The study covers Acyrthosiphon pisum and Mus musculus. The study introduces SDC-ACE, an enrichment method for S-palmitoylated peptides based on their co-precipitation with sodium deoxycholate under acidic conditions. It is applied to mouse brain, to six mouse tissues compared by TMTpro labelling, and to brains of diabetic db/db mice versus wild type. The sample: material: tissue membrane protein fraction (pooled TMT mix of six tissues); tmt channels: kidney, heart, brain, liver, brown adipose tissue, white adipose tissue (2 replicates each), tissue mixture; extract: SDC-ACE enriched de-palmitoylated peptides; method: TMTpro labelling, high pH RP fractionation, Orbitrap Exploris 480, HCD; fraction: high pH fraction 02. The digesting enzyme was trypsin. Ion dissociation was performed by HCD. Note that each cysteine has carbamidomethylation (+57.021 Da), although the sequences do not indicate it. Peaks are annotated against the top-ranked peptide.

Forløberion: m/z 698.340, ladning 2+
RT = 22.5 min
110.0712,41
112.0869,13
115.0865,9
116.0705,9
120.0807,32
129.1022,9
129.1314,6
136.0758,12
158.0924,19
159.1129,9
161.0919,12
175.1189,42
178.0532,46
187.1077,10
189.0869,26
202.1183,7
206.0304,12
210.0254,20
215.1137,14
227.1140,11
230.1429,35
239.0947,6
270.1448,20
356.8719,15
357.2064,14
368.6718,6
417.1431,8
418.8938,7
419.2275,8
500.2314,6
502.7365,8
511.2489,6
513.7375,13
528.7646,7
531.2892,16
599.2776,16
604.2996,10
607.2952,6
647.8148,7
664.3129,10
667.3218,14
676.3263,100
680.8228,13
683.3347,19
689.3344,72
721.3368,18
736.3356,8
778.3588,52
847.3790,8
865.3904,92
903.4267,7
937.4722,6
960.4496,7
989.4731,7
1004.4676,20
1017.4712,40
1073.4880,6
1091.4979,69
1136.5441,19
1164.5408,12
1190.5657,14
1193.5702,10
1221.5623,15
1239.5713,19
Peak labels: 175.1189 -> y1 +R; 607.2952 -> y7; 664.3129 -> y8 +G; 721.3368 -> y9 +G; 778.3588 -> y10 +G; 865.3904 -> y11 +S; 511.2489 -> y12++ +R; 604.2996 -> y14++ +VS; 647.8148 -> y15++ +S; 189.0869 -> b2 +TS; 531.2892 -> b5 +VSR; 903.4267 -> b11; 960.4496 -> b12 +G; 1017.4712 -> b13 +G; 1164.5408 -> b14 +F; 1221.5623 -> b15 +G; 158.0924 -> y1-NH3; 215.1137 -> y2-NH3; 847.3790 -> y11-H2O; 1004.4676 -> y12-NH3; 502.7365 -> y12-NH3++; 1091.4979 -> y13-NH3; 1190.5657 -> y14-NH3; 270.1448 -> b3-H2O; 500.2314 -> b13-H2O++; 161.0919 -> a2; 989.4731 -> a13; 1136.5441 -> a14; 1193.5702 -> a15; 689.3344 -> parent-H2O++; 159.1129 -> int. SV-CO; 187.1077 -> int. SV; 112.0869 -> R-NH3 immonium; 120.0807 -> F immonium
Leading candidate: TSVSRSGGGGGGGFGR
Confidence in the match: 99%
Alternative assignments: -
Calculated monoisotopic mass: 1394.6651 Da
Share of listed intensity explained: 59%
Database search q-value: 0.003
Protein's organism: Homo sapiens
Precursor neutral mass: 1394.665 Da
Specificity: one end was not made by the enzyme